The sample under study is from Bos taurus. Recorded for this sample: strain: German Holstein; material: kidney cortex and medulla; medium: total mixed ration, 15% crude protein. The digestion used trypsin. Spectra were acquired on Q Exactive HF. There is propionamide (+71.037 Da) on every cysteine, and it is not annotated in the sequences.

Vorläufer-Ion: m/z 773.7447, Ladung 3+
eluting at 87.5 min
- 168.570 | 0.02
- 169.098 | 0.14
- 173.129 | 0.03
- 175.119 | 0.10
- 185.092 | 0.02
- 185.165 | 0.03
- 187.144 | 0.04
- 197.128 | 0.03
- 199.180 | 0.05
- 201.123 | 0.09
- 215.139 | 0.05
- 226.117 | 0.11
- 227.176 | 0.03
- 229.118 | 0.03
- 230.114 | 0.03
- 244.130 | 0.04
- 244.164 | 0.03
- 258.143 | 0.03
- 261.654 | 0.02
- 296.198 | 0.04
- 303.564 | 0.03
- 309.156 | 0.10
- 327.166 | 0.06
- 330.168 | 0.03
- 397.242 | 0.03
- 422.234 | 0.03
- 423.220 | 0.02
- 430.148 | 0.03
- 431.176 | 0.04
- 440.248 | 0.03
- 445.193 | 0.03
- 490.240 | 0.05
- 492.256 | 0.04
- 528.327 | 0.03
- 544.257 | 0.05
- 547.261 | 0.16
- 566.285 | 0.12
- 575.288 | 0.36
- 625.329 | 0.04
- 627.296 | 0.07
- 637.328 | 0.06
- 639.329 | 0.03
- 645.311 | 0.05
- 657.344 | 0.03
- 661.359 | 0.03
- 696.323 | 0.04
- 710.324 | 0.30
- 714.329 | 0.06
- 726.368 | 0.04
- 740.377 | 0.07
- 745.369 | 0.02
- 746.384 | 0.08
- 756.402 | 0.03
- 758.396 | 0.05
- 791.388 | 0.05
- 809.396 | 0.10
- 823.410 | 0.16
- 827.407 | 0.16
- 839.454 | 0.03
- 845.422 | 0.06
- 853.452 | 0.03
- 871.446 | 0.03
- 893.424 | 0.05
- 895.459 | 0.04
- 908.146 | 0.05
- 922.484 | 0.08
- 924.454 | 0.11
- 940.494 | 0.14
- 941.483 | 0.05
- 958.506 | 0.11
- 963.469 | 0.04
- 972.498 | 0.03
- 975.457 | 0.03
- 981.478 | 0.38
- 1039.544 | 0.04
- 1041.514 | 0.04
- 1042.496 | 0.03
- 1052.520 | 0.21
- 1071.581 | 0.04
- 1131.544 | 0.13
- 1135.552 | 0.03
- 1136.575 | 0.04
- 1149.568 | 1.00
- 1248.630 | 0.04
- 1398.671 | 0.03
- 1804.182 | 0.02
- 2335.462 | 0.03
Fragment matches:
ion	m/z
y1 +R	175.119
y3 +WE	490.240
y4 +G	547.261
y5 +Y	710.324
y6 +L	823.410
y7 +T	924.454
y8 +G	981.478
y9 +A	1052.520
y10 +P	1149.568
y10(2+)	575.288
y11 +V	1248.630
b2 +LS	201.123
b7	758.396
b8 +S	845.422
b9 +L	958.506
b10 +L	1071.581
y8-18	963.469
y10-18(2+)	566.285
b3-18	296.198
b4-18	397.242
b7-18	740.377
b8-18	827.407
b9-18	940.494
a2	173.129
int PA	169.098
int LT-28	187.144
int VP	197.128
int LL-28	199.180
int LT	215.139
int PAG	226.117
int LL	227.176
int LD	229.118
int AGT	230.114
int PAGT	327.166
int TLD	330.168
int LDDS	431.176
int PAGTL	440.248
int TLDD	445.193
Likeliest peptide: LSLTLDDSLLVPAGTLYGWER - near certain
Mods: none
Calculated mass: 2318.2158 Da
Precursor error: -1.5 ppm
Bonds covered: 14 of 20
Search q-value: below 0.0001
Observed mass: 2318.212 Da